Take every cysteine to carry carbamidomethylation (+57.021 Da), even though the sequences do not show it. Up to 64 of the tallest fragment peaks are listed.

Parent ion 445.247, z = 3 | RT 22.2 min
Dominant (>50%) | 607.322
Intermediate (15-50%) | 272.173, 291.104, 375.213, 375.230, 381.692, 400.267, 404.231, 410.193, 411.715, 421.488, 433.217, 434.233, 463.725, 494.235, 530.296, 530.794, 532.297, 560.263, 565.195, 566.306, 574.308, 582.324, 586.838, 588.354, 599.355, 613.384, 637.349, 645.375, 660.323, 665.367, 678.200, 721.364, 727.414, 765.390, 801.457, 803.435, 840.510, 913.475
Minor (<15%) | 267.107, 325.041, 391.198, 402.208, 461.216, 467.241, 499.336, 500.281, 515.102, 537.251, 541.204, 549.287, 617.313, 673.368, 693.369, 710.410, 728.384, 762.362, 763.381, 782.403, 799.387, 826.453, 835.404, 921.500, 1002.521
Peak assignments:
b2: 267.11
y2: 272.17
y3: 400.27
b4: 494.24
y4: 499.34
b5: 607.32
y5: 613.38
a6: 693.37
b6: 721.36
y6: 727.41
b7: 835.40
y7: 840.51
Peptide matches:
  HELNLNNVKPR (high)
PTMs: none
Molecular formula: C57H96N20O17
Theoretical neutral mass: 1332.7262 Da
Intensity explained: 26%
Backbone bonds with an ion: 7 of 10
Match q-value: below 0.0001
Source protein: Candidate beta-xylosidase Glycoside hydrolase family 3 (Fjoh_3874, A5FD30)
Residues: 200-210
Precursor neutral mass: 1332.719 Da

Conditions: Derived from Flavobacterium johnsoniae. Proteins were subjected to digestion with trypsin. The instrument was timsTOF Pro.